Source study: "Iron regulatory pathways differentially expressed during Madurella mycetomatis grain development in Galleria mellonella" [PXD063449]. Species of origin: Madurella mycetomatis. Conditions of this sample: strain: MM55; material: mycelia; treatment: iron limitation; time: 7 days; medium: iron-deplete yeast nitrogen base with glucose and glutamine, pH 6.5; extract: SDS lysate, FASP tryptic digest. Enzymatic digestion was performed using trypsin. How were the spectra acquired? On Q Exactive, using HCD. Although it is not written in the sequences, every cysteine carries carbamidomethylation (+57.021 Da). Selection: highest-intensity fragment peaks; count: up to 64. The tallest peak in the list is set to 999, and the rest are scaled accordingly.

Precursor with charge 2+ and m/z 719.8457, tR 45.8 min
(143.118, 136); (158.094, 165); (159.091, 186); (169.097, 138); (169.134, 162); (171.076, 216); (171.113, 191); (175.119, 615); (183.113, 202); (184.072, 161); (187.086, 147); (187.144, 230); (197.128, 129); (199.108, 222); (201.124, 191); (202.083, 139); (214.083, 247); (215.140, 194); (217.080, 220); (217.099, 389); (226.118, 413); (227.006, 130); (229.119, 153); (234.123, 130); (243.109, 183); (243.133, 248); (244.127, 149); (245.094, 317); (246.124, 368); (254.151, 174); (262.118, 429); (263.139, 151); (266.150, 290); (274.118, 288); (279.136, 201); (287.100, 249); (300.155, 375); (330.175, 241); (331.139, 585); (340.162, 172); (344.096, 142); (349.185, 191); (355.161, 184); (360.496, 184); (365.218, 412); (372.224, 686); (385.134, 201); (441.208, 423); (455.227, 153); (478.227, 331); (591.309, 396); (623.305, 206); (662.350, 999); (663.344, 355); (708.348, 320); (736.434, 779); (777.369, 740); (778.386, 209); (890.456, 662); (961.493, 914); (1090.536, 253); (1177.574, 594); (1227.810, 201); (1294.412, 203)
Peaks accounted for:
- y1, 175.12
- y3, 349.19
- y4, 478.23
- y5, 591.31
- y6, 662.35
- y7, 777.37
- y8, 890.46
- y9, 961.49
- y10, 1090.54
- y11, 1177.57
- b2, 262.12
- y1-NH3, 158.09
- b2-NH3, 245.09
- b3-H2O, 331.14
- a2, 234.12
- internal ALD, 300.16
First choice: FNSEALDAIESSR (prob. 99%)
Modified residues: none
Molecular formula: C60H95N17O24
Theoretical neutral mass: 1437.6736 Da
Precursor error: +2.3 ppm
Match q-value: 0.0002
From protein: 60S ribosomal export protein NMD3 (MMYC01_210278, A0A175VNL9)
Protein positions: 391-403
Taxon: Madurella mycetomatis
Stretches of unproven order: F1-N2